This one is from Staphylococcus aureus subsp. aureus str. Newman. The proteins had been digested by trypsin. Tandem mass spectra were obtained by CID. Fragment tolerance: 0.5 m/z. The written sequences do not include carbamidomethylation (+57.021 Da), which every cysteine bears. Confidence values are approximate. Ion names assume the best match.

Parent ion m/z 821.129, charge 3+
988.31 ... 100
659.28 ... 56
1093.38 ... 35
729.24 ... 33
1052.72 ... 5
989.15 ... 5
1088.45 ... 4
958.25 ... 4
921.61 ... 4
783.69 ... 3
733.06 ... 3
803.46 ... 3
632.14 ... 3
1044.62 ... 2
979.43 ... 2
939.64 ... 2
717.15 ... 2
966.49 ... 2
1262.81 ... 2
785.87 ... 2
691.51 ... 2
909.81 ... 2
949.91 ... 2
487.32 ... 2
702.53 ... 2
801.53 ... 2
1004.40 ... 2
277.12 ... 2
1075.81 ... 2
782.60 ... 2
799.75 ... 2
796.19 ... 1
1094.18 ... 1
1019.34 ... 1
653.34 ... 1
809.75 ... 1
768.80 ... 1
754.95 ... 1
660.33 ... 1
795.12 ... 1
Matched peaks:
632.14: y11 2+
659.28: y19 3+
717.15: y13 2+
729.24: y21 3+
783.69: y22 3+
939.64: y18 2+
979.43: y19-H2O 2+
988.31: y19 2+
1093.38: y21 2+
1262.81: y11
Leading candidate: LYPIPGGSIMGIPTDIK[Label:13C(6)15N(2)]PFVTTK[Label:13C(6)15N(2)] (confidence 0.90)
PTMs: a heavy SILAC label on K17 and a heavy SILAC label on K23
Monoisotopic mass: 2460.3673 Da
Share of listed intensity explained: 78%
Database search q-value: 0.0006
Protein's organism: Staphylococcus aureus
Observed mass: 2460.365 Da
Residues the ladder does not order: P3-I4, G6-M10, G11-I12, P13-K23